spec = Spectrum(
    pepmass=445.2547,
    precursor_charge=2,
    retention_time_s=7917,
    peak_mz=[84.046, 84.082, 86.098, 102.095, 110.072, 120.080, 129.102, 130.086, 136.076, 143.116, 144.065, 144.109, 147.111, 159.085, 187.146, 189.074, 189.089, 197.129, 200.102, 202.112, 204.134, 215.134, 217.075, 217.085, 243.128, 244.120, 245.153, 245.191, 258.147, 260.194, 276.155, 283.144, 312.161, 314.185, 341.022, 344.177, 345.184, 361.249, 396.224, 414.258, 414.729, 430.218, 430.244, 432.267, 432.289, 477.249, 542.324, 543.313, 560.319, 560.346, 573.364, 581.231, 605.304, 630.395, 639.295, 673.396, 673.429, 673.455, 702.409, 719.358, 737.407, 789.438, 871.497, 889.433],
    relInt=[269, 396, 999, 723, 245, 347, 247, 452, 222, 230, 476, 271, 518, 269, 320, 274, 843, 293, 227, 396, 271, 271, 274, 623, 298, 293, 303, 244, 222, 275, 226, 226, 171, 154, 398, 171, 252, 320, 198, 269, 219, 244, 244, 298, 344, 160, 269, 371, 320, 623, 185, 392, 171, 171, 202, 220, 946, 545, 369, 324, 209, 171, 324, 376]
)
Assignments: {"84.046": "immonium Q-NH3", "84.082": "immonium K-NH3", "86.098": "immonium L/I", "129.102": "y1-H2O+", "130.086": "y1-NH3+", "147.111": "y1+", "189.089": "a2+", "217.085": "b2+", "260.194": "y2+", "312.161": "b3-H2O+", "361.249": "y3+", "414.258": "y4-H2O+", "432.289": "y4+", "542.324": "y5-H2O+", "543.313": "y5-NH3+", "560.346": "y5+", "673.429": "y6+"}
Possible sequences:
  DTLQATIK 99%
Mods: none
Theoretical neutral mass: 888.4916 Da
Precursor mass error: +3.6 ppm
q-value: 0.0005
Protein: Cordon-bleu protein-like 1 isoform X1 (cobll1.L, A0A8J0TW57)
Residues: 958-965
Organism: Xenopus laevis
Neutral mass: 888.495 Da
Residues whose order the peaks leave open: D1-T2

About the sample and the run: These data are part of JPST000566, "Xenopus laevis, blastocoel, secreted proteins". The sample analysed here came from Xenopus laevis. NanoLC-MS/MS with miniaturized spray columns on Orbitrap Fusion Lumos, TripleTOF 5600 or Q Exactive. Proteolytic enzyme: trypsin.